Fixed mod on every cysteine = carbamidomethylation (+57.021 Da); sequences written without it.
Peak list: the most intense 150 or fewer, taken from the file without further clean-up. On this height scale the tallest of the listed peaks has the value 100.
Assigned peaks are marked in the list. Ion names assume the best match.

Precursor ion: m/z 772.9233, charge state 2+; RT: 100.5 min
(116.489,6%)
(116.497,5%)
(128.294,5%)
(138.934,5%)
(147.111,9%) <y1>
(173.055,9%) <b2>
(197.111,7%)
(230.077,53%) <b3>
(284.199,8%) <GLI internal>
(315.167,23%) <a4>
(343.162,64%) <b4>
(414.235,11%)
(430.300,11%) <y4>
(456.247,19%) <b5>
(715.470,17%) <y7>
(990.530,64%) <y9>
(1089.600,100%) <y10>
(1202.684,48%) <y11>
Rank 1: DGGLIVCDATLGLLK
Est. probability: 99%
Alternative assignments: none close
Calculated mass: 1543.8280 Da
Share of listed intensity explained: 91%
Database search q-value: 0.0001
Protein match: Strictosidine synthase conserved region domain-containing protein (KIW84_013723, A0A9D5GY75)
Location: 122-136
Taxon: Pisum sativum
Neutral mass: 1543.832 Da
Residues whose order the peaks leave open: D1-G2, C7-D8, A9-L11, G12-L14

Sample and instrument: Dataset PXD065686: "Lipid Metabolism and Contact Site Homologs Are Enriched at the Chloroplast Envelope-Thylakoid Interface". Sampled organism(s): Lathyrus oleraceus. Experimental condition: material: chloroplast membrane fraction; extract: sucrose gradient membrane fraction, in-gel tryptic digest. Digestion enzyme: trypsin. Instrument for these spectra: Orbitrap Eclipse.